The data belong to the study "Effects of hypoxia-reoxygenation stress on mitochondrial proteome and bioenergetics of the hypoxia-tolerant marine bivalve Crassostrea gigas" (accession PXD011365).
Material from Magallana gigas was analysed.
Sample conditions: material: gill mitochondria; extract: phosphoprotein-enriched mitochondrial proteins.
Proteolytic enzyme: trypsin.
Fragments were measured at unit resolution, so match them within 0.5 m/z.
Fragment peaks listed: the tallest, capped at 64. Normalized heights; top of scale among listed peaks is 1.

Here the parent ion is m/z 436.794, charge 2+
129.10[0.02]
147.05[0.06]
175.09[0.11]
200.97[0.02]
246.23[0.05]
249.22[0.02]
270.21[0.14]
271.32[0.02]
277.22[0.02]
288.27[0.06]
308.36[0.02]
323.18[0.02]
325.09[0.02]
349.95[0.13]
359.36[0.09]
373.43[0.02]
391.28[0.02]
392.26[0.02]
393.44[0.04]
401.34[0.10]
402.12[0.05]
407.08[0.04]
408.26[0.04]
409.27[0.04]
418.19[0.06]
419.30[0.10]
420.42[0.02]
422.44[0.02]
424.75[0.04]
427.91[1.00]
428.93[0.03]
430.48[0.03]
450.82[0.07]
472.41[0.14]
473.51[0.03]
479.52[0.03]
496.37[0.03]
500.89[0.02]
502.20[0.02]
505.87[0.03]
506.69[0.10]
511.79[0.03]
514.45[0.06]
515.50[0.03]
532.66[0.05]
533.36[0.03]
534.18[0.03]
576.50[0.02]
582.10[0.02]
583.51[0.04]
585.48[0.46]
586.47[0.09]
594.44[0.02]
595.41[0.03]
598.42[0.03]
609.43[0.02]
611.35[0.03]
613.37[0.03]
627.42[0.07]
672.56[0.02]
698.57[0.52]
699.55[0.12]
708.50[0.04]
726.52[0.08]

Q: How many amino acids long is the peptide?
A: 8 residues.

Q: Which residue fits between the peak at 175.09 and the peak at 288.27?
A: Spacing 113.18 -> leucine or isoleucine (L/I), residue mass 113.08.

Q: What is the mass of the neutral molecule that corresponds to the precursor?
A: Taking the proton mass 1.00728 off the m/z and then multiplying by 2 gives 871.573 Da.

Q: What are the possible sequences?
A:
- SSILILVK (prob. 99%)

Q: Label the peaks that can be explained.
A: 427.91 is prec-H2O++, 698.57 is y6, 585.48 is y5, 270.21 is b3-H2O, 472.41 is y4, 349.95 is y6++, 699.55 is y6 isotope, 175.09 is b2, 401.34 is b4, 359.36 is y3, 586.47 is y5 isotope, 726.52 is b7, 627.42 is b6, 514.45 is b5, 288.27 is b3, 246.23 is y2, 708.50 is b7-H2O, 473.51 is y4 isotope, 496.37 is b5-H2O, 515.50 is b5 isotope